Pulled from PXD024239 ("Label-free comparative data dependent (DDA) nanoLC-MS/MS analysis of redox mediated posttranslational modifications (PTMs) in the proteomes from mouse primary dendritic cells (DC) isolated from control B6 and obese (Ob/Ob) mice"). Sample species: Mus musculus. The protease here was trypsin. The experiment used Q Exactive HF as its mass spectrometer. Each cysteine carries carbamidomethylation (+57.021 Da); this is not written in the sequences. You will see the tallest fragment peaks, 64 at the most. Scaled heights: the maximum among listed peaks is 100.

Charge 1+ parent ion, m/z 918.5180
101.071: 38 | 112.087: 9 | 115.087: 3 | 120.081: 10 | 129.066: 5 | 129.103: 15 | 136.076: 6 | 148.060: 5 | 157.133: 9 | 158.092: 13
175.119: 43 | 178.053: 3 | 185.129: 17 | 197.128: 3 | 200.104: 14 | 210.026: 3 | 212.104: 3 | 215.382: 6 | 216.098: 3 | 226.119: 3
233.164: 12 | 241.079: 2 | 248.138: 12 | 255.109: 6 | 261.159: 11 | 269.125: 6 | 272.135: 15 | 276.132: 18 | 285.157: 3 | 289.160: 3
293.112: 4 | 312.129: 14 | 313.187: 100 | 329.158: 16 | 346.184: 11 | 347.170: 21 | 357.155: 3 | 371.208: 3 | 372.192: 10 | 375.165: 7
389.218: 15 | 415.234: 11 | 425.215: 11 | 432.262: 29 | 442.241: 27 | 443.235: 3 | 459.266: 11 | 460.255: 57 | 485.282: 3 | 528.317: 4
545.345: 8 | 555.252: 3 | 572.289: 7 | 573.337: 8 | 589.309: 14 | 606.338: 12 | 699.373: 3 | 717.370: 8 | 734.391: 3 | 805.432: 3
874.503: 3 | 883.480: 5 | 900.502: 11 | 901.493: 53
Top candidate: LAQFIGNR
Chance of being right: 99%
Elemental formula: C41H67N13O11; Calculated mass: 917.5083 Da; Precursor mass error: +2.6 ppm; Explained intensity: 74%; Backbone bonds with an ion: 7 of 7; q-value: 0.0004; From protein: Nucleolar protein 56 (Nop56, Q9D6Z1); Protein positions: 213-220; Taxon: Mus musculus; Residues whose order the peaks leave open: none
Annotation: b3 = 313.187 | b4 = 460.255 | precursor-NH3 = 901.493 | y1 = 175.119 | immonium Q = 101.071 | a4 = 432.262 | b4-H2O = 442.241 | internal-AQF = 347.170 | internal-QF = 276.132 | b2 = 185.129 | internal-QFI = 389.218 | internal-AQ = 200.104 | y5-NH3 = 589.309 | internal-QF-CO = 248.138 | y5 = 606.338 | internal-FI-CO = 233.164 | precursor-H2O = 900.502 | y4 = 459.266 | y3 = 346.184 | internal-FI = 261.159 | immonium F = 120.081 | a2 = 157.133 | immonium R-NH3 = 112.087 | b5 = 573.337 | a5 = 545.345 | y6-NH3 = 717.370 | y7 = 805.432 | y6 = 734.391 | internal-IGN = 285.157 | y2 = 289.160 | b4-NH3 = 443.235